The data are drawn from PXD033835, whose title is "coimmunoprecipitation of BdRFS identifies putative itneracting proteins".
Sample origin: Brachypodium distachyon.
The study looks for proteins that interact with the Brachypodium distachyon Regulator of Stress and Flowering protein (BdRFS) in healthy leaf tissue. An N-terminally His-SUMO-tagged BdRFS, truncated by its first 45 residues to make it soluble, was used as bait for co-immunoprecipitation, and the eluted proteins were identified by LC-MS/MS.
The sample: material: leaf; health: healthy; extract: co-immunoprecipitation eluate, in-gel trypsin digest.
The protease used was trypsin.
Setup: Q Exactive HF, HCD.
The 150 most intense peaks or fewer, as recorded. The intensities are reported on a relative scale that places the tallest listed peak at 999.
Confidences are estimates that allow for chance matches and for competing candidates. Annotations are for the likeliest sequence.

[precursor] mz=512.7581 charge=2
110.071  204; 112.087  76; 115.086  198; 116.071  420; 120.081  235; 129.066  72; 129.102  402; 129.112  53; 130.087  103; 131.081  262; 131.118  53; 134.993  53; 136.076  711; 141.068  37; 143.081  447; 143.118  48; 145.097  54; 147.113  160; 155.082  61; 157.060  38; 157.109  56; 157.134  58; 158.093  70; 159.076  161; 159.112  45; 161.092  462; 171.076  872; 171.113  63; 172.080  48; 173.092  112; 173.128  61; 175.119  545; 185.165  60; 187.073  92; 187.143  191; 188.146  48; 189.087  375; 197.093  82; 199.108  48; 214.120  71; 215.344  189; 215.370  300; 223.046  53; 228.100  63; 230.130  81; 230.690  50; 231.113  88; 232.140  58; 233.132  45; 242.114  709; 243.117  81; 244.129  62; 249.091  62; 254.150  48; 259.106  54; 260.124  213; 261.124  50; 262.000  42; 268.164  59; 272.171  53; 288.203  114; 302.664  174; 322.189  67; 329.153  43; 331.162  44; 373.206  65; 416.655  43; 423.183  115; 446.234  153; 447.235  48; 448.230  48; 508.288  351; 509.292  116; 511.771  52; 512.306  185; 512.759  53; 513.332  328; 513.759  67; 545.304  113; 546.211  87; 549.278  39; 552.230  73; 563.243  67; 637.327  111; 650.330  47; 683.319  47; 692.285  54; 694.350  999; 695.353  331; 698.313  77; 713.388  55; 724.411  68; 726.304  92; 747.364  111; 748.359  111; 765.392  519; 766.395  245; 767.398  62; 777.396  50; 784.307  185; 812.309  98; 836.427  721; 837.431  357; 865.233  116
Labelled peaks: y1 +R = 175.119, y2 +F = 322.189, y4 +SV = 508.288, y5 +E = 637.327, y6 +G = 694.350, y7 +A = 765.392, y8 +A = 836.427, b2 +ST = 189.087, b3 +A = 260.124, b4 +A = 331.162, y1-H2O = 157.109, y1-NH3 = 158.093, b2-H2O = 171.076, b3-H2O = 242.114, a2 = 161.092, precursor++ = 512.759, internal-AA-CO = 115.086, internal-AG = 129.066, internal-AA = 143.081, internal-TA-CO = 145.097, internal-TA-H2O = 155.082, internal-GE-CO = 159.076, internal-TA = 173.092, internal-GE = 187.073, internal-TAA = 244.129, Imm-R-NH3 = 112.087, Imm-F = 120.081, Imm-R = 129.112, b2-H2O 13C = 172.080, b3-H2O 13C = 243.117, b3 13C = 261.124, y4 13C = 509.292, y6 13C = 695.353, y7 13C = 766.395, y7 13C2 = 767.398, y8 13C = 837.431
Best match: STAAGESVFR (confidence 99%)
Chemical formula: C43H69N13O16 | Backbone bonds with an ion: 7 of 9 | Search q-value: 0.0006